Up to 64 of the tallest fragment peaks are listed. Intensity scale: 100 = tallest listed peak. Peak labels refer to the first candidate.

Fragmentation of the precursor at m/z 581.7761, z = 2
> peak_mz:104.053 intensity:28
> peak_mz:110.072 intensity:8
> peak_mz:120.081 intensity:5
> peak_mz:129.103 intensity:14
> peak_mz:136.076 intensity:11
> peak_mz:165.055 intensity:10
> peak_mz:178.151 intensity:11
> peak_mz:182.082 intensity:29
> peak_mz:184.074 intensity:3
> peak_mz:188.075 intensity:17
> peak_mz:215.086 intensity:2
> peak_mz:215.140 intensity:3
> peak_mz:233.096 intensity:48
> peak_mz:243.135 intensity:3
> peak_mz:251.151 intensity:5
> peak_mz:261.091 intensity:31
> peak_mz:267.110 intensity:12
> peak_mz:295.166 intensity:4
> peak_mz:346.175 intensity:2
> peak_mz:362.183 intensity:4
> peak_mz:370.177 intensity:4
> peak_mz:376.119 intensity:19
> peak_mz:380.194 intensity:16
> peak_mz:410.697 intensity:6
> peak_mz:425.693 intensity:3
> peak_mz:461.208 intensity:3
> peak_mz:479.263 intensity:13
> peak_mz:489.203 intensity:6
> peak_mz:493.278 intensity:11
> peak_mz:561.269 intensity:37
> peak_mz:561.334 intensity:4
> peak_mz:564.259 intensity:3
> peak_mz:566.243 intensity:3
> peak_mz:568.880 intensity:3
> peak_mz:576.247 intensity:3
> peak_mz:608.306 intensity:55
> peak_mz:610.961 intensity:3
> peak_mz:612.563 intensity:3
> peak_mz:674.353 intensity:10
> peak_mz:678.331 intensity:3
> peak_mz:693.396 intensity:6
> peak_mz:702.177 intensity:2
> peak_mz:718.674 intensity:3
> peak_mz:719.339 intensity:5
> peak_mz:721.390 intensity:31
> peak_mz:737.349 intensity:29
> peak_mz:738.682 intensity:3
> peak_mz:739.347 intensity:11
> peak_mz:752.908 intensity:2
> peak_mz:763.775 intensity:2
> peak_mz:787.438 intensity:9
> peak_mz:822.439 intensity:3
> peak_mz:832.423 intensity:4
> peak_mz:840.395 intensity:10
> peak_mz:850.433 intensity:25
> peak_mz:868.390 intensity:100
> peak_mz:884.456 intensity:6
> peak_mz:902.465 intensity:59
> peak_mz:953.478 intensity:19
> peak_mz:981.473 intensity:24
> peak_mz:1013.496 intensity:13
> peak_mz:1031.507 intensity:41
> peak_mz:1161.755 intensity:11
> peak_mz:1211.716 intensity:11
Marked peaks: 182.08 (y(1)+ +Y); 295.17 (y(2)+ +I); 561.27 (y(4)+ +HE); 674.35 (y(5)+ +I); 787.44 (y(6)+ +L); 902.47 (y(7)+ +D); 1031.51 (y(8)+ +E); 261.09 (b(2)+ +ME); 376.12 (b(3)+ +D); 489.20 (b(4)+ +L); 739.35 (b(6)+ +IH); 370.18 (b(6)++); 868.39 (b(7)+ +E); 981.47 (b(8)+ +I); 884.46 (y(7)-H2O+); 1013.50 (y(8)-H2O+); 425.69 (b(7)-H2O++); 233.10 (a(2)+); 461.21 (a(4)+); 840.40 (a(7)+); 953.48 (a(8)+); 215.14 (internal EI-CO); 243.14 (internal EI); 251.15 (internal IH); 267.11 (internal HE); 362.18 (internal IHE-H2O); 380.19 (internal IHE); 479.26 (internal DLIH); 493.28 (internal LIHE); 104.05 (imm M); 110.07 (imm H); 136.08 (imm Y)
Putative IDs: {"MEDLIHEIY": 0.99}
Molecular formula: C52H79N11O17S
Calculated monoisotopic mass: 1161.5376 Da
Mass error: +0.0 ppm
Share of listed intensity explained: 68%
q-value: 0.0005
Protein: Large ribosomal subunit protein uL30 (RPL7, P18124)
Organism: Homo sapiens
Neutral mass: 1161.538 Da
Order not fixed by the main ion series: none

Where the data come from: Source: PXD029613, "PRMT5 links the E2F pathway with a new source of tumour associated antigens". The specimen is from Homo sapiens. Experimental condition: strain: HCT116; material: colon cancer cells. No digest: the peptides were measured without adding a protease. Source instrument: Orbitrap Fusion Lumos.